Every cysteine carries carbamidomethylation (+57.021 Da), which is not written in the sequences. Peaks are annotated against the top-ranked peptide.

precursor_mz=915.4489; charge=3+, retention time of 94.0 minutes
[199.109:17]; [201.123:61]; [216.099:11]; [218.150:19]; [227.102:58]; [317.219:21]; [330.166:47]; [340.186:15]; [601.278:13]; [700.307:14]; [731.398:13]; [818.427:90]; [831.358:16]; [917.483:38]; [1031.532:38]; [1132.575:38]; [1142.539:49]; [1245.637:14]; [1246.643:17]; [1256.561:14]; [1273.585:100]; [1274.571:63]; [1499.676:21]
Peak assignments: 218.15 y2, 317.22 y3, 731.40 y7, 818.43 y8, 917.48 y9, 1031.53 y10, 1132.58 y11, 201.12 b2, 330.17 b3, 1142.54 b10, 1273.59 b11, 1499.68 b13, 1256.56 b11-NH3, 199.11 PE-CO internal, 216.10 TN internal, 227.10 PE internal, 340.19 PEL internal
Assignment: SLEIGVYHNEMPELTNVSDDALVAK - 0.99
PTMs: none; Error: -4.6 ppm; Intensity explained: 83%; Backbone bonds with an ion: 12 of 24; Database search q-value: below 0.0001; From protein: Carbamoyl phosphate synthase large chain (carB, Q8DUP3); Protein positions: 399-423; Taxon: Streptococcus mutans; Observed mass: 2743.325 Da; Order taken from the database: S1-L2, I4-E10, P12-E13, D19-L22, A24-K25

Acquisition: Sample source (organism): Streptococcus mutans serotype C. The sample: material: cytoplasmic membrane; medium: Terleckyj defined medium; genotype: sfp deletion. Digestion of the proteins employed trypsin. Mass spectrometer used: Q Exactive HF.